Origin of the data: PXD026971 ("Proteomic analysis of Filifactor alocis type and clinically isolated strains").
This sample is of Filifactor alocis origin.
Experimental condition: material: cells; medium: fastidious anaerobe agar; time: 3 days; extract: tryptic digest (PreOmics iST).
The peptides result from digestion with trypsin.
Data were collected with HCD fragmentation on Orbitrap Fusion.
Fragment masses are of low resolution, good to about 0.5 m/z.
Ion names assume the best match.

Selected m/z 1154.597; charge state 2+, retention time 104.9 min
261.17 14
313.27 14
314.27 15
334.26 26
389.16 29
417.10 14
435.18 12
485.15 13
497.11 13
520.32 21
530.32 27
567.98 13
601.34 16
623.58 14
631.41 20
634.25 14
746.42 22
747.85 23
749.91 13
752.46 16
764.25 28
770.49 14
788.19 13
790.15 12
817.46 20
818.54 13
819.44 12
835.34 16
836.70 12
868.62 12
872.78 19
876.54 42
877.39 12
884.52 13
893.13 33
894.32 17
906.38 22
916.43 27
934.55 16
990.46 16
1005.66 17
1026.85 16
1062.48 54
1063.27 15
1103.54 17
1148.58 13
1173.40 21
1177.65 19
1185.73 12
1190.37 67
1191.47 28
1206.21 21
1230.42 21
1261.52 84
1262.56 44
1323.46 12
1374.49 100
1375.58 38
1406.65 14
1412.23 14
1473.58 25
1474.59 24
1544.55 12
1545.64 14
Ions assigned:
ion	m/z
y3	389.16
y7	876.54
y9	1062.48
y10	1190.37
y11	1261.52
y12	1374.49
y13	1473.58
y14	1544.55
b3	334.26
b7	764.25
b8	835.34
b9	934.55
b15	1545.64
y10-NH3	1173.40
b5-H2O	530.32
b8-H2O	817.46
b9-H2O	916.43
a9	906.38
y4 or a5	520.32
b6-H2O or y11^2+	631.41
b8-H2O 13C	818.54
y7 13C	877.39
y10 13C	1191.47
y11 13C	1262.56
y12 13C	1375.58
y13 13C	1474.59
Candidates, best first:
- LGYLTTDAVIAQADLQDMLTR (confident)
Chemical formula: C100H166N26O34S | Bond coverage: 10 of 20 | From protein: Arginine biosynthesis bifunctional protein ArgJ (argJ, D6GTX8) | Location: 195-215 | Termini: one end was not made by the enzyme | Order not shown by the fragments: L1-Y3, L4-D7, A13-D14, Q16-M18, L19-R21